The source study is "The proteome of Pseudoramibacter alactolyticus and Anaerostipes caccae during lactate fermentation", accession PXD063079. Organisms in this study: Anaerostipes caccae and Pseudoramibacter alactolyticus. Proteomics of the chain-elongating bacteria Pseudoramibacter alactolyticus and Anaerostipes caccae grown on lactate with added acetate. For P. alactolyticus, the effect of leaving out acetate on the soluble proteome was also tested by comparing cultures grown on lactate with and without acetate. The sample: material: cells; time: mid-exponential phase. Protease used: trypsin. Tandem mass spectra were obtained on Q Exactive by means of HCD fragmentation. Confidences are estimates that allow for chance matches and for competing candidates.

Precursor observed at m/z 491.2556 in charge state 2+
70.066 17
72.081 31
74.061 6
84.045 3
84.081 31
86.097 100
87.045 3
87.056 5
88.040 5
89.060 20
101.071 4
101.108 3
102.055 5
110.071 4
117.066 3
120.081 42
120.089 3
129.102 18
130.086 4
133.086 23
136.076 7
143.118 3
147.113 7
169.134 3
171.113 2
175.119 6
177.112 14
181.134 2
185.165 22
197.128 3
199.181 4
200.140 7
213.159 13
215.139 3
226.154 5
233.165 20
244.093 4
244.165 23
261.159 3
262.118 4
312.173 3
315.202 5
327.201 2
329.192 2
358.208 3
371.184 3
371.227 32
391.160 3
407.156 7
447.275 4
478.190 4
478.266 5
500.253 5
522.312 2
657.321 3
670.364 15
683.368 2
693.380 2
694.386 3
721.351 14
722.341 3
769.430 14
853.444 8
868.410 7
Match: LFNEYAPK
Confidence: secure
Mods: none; Monoisotopic mass: 980.4967 Da; Precursor mass error: -0.1 ppm; Protein: Large ribosomal subunit protein bL17 (rplQ, B0MGW5); Observed mass: 980.497 Da; Order not shown by the fragments: L1-F2, N3-E4
Peak annotations: 147.113 y_1; 244.165 y_2; 315.202 y_3; 478.266 y_4; 721.351 y_6; 261.159 b_2; 129.102 y_1-H2O; 130.086 y_1-NH3; 226.154 y_2-H2O; 233.165 a_2; 391.160 internal FNE; 407.156 internal NEY; 478.190 internal NEYA; 70.066 imm P; 84.045 imm E-H2O; 84.081 imm K-NH3; 86.097 imm L/I; 87.056 imm N; 101.108 imm K; 102.055 imm E; 120.081 imm F; 136.076 imm Y